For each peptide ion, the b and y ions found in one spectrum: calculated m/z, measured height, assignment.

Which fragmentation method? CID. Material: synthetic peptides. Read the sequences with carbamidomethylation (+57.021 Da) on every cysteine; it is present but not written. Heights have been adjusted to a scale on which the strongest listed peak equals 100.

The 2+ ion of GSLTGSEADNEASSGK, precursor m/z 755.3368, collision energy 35
258.145	2	b3
291.166	13	y3
359.193	17	b4
378.198	27	y4
416.214	4	b5
449.235	21	y5
503.246	5	b6
504.217	1	y10++
547.733	1	y11++
576.244	2	y12++
578.278	15	y6
626.768	61	y13++
632.289	14	b7
683.310	32	y14++
692.321	26	y7
703.326	13	b8
726.826	2	y15++
807.348	58	y8
818.353	12	b9
878.385	100	y9
932.396	4	b10
1007.428	51	y10
1061.438	10	b11
1094.460	45	y11
1132.475	15	b12
1151.481	86	y12
1219.507	11	b13
1252.529	23	y13
1306.539	7	b14
1363.561	3	b15

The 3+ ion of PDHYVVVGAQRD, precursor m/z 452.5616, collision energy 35
134.045	3	y1
245.124	3	y4++
273.635	13	y5++
290.146	4	y2
306.642	13	b5++
323.169	41	y6++
350.146	3	b3
356.177	40	b6++
372.704	11	y7++
405.711	55	b7++
418.204	19	y3
422.238	4	y8++
434.222	39	b8++
469.740	7	b9++
489.242	23	y4
503.769	1	y9++
513.209	4	b4
533.769	4	b10++
546.263	100	y5
572.299	2	y10++
611.820	41	b11++
612.278	40	b5
629.812	2	y11++
645.331	22	y6
711.346	44	b6
744.400	5	y7
810.414	8	b7
867.436	1	b8

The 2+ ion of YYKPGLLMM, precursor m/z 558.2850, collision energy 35
276.644	3	b4++
281.099	22	y2
327.134	33	b2
361.697	3	b6++
394.183	8	y3
395.222	3	y7++
418.239	9	b7++
455.229	18	b3
476.753	4	y8++
483.760	49	b8++
552.282	2	b4
609.303	2	b5
661.341	63	y6
722.387	23	b6
789.436	100	y7
835.471	46	b7
952.499	6	y8
966.512	38	b8

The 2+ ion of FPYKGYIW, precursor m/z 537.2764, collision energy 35
205.097	39	y1
245.128	8	b2
318.181	8	y2
333.684	2	y5++
378.689	1	b6++
408.192	7	b3
415.216	1	y6++
435.231	8	b7++
463.742	71	y7++
481.245	7	y3
593.308	1	b5
666.361	6	y5
756.372	13	b6
829.424	27	y6
869.456	100	b7
926.477	12	y7

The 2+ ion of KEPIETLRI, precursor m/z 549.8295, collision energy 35
258.145	5	b2
288.203	3	y2
355.198	1	b3
372.734	1	y6++
401.287	4	y3
421.261	31	y7++
468.282	3	b4
484.282	7	b8++
485.782	3	y8++
502.335	14	y4
597.324	3	b5
631.377	18	y5
698.372	1	b6
744.461	5	y6
841.514	100	y7
970.557	22	y8

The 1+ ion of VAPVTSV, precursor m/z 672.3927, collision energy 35
268.166	2	b3
306.166	3	y3
367.234	8	b4
468.282	11	b5
502.287	100	y5
555.314	18	b6
573.324	2	y6

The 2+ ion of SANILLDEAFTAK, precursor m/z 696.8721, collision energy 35
218.150	2	y2
273.119	9	b3
319.198	19	y3
386.203	27	b4
466.266	51	y4
499.287	34	b5
537.303	12	y5
612.372	33	b6
617.838	17	y11++
666.346	17	y6
727.398	7	b7
781.373	81	y7
856.441	7	b8
894.457	100	y8
927.478	30	b9
1007.541	100	y9
1074.547	26	b10
1120.625	9	y10
1175.594	8	b11
1234.668	3	y11
1246.631	5	b12

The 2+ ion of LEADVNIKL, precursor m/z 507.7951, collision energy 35
243.134	43	b2
244.166	4	y4++
260.197	11	y2
314.171	6	b3
373.281	2	y3
429.198	5	b4
442.248	11	b8++
451.253	4	y8++
487.324	9	y4
528.266	4	b5
586.392	7	y5
642.309	3	b6
701.419	14	y6
755.393	18	b7
772.456	100	y7
883.488	5	b8
901.499	7	y8

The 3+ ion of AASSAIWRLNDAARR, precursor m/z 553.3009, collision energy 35
175.119	9	y1
230.114	3	b3
237.151	46	y4++
294.664	2	y5++
317.146	4	b4
331.220	1	y2
351.686	5	y6++
388.183	4	b5
402.257	4	y3
408.228	4	y7++
473.294	8	y4
486.278	8	y8++
501.267	5	b6
535.791	6	b10++
579.318	36	y9++
588.321	4	y5
593.304	4	b11++
628.823	3	b12++
635.860	42	y10++
671.379	19	y11++
687.346	2	b7
702.364	2	y6
714.895	18	y12++
742.392	37	b14++
758.411	100	y13++
793.929	11	y14++
815.448	1	y7
843.447	1	b8
956.531	3	b9
1185.601	20	b11
1341.750	2	y11

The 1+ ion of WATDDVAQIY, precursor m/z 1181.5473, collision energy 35
474.198	3	b4
589.225	5	b5
688.294	10	b6
759.331	10	b7
887.389	29	b8
924.431	2	y8
1000.473	100	b9